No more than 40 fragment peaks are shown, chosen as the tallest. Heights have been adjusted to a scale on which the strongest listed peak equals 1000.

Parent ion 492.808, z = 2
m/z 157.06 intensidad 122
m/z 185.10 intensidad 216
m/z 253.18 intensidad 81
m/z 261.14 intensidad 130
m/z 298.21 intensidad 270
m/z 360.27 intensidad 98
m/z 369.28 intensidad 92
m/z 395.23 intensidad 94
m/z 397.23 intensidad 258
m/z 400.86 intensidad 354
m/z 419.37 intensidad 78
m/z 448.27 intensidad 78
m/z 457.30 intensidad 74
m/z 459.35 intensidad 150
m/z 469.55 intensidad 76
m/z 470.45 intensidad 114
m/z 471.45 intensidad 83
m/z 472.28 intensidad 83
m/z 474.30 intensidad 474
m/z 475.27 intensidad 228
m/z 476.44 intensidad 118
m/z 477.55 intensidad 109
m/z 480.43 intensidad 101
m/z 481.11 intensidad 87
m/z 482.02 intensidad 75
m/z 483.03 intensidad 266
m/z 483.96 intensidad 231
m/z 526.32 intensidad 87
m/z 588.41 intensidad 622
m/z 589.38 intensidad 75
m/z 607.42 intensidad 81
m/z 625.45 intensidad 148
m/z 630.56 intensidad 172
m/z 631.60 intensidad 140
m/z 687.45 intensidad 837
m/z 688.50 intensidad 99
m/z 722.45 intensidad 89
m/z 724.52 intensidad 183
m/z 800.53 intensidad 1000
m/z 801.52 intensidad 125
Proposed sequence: ALLVQ[+0.9840]VVNK
Match probability: 99%
Formula: C45H81N11O13
Monoisotopic mass: 983.6015 Da
Bonds covered: 7 of 8
Source protein: CCAAT/enhancer-binding protein zeta (CEBPZ, Q03701)
Location: 382-390
Taxon: Homo sapiens
Residues the ladder does not order: N8-K9
Matched peaks: [(185.10, "b2"), (261.14, "y2"), (298.21, "b3"), (360.27, "y3"), (369.28, "a4"), (397.23, "b4"), (400.86, "y7^2"), (457.30, "y8^2"), (459.35, "y4"), (526.32, "b5"), (588.41, "y5"), (589.38, "y5 isotope"), (607.42, "b6-H2O"), (625.45, "b6"), (687.45, "y6"), (688.50, "y6 isotope"), (724.52, "b7"), (800.53, "y7"), (801.52, "y7 isotope")]

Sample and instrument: In terms of species, the sample is from Homo sapiens. Digestion of the proteins employed trypsin. The fragment scans are low resolution (about ±0.5 m/z).